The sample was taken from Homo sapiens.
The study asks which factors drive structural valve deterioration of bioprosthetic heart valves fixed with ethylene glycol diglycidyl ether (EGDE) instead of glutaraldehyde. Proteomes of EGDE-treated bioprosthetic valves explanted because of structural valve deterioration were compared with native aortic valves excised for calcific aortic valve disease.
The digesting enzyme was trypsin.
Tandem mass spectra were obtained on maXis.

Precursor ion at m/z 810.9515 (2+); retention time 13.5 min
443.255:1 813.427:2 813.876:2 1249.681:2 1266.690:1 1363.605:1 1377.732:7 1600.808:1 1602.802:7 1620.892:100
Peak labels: [(443.255, "y4"), (1249.681, "b11"), (1377.732, "b12"), (1620.892, "prec")]
Suggested sequence: KGLRQGYFVEAQPK
Estimated confidence: 0.60
Not ruled out: none
Measured neutral mass: 1619.888 Da